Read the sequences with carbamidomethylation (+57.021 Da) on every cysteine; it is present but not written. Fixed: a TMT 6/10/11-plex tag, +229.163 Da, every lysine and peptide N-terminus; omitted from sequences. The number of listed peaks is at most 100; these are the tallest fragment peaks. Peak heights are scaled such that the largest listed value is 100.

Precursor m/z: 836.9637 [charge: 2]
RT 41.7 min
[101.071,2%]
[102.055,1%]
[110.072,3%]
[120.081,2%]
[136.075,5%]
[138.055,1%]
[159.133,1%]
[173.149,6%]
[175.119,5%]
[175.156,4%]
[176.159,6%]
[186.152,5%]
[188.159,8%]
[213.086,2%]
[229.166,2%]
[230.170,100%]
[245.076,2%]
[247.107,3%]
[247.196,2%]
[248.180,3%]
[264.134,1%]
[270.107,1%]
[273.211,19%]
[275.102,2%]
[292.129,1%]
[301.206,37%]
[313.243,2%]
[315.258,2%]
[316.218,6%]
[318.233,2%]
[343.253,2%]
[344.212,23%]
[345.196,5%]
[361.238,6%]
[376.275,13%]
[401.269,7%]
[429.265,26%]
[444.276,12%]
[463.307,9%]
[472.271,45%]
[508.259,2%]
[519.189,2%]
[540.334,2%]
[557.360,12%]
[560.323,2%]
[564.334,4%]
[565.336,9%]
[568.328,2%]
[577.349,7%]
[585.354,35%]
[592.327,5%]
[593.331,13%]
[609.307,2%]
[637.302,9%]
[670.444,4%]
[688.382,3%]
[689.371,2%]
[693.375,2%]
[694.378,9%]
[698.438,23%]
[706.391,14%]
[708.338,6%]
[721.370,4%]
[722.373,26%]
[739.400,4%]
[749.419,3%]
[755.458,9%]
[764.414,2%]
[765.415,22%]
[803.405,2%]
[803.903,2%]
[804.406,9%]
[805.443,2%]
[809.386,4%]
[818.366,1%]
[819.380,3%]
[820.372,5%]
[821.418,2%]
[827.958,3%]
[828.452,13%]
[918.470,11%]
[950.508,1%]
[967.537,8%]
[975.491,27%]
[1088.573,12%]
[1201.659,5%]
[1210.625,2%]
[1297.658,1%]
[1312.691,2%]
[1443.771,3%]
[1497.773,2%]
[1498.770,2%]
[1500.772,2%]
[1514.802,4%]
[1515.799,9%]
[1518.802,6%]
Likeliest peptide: NQLLGPDENSK (prob. 0.99)
Modifications: only the fixed ones
Chemical formula: C66[13C]8H123N17[15N]2O24
Calculated mass: 1671.9197 Da
Intensity explained: 55%
Bonds covered: 10 of 10
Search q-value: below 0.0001
Protein: Tyrosine-protein phosphatase non-receptor type 6 (Ptpn6, P29351)
Neutral mass: 1671.913 Da
Stretches of unproven order: none
Annotation:
376.275  y1
463.307  y2
577.349  y3
706.391  y4
821.418  y5
918.470  y6
975.491  y7
1088.573  y8
1201.659  y9
344.212  b1
472.271  b2
585.354  b3
698.438  b4
755.458  b5
967.537  b7
1210.625  b9
1297.658  b10
560.323  y3-NH3
688.382  y4-H2O
689.371  y4-NH3
803.405  y5-H2O
592.327  y9-H2O²⁺
1312.691  y10-NH3
568.328  b3-NH3
950.508  b7-NH3
316.218  a1
444.276  a2
557.360  a3
670.444  a4
827.958  precursor-H2O²⁺
828.452  precursor-NH3²⁺
213.086  internal-PD
245.076  internal-DE
270.107  internal-GPD
101.071  immonium Q
102.055  immonium E
230.170  whole tag

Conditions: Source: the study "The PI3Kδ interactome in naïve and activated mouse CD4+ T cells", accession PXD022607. Taxonomy: Mus musculus. Conditions of this sample: material: CD4+ T cell blasts; extract: streptavidin affinity purification; mixed: p110δ-AviTag vs control pull-down, unstimulated vs TCR-stimulated. Digestion was done with trypsin. The fragmentation method was HCD, and the measurements were made on Q Exactive Plus.